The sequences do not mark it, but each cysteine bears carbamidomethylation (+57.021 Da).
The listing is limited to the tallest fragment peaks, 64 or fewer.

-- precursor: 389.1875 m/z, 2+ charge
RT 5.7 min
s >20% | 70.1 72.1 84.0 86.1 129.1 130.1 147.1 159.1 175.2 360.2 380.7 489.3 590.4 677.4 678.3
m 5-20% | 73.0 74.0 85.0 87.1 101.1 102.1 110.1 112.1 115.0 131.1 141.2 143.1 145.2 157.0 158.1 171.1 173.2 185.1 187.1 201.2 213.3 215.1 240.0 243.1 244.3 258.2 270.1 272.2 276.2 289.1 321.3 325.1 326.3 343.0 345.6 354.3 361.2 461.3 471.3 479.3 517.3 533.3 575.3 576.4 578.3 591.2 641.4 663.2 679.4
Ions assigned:
mz,ion
360.2,y4
175.2,y1
143.1,b2
361.2,y4 M+1
578.3,y6
158.1,y1-17
215.1,y2-17 or y5-18^2
115.0,a2
157.0,y1-18
343.0,y4-17
Leading candidate: AAGMSGAGR 0.80
Measured neutral mass: 776.360 Da

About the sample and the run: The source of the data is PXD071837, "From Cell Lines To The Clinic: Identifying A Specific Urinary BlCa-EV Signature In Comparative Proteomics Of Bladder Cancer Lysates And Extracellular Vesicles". Sample organism: Homo sapiens. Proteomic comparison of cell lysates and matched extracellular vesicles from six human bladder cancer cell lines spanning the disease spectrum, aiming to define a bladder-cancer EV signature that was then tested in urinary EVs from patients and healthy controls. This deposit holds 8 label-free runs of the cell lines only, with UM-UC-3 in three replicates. Enzyme: trypsin. The peptide ions were fragmented by HCD; the mass spectrometer was Orbitrap Eclipse. MS2 resolution: low (0.5 m/z tolerance).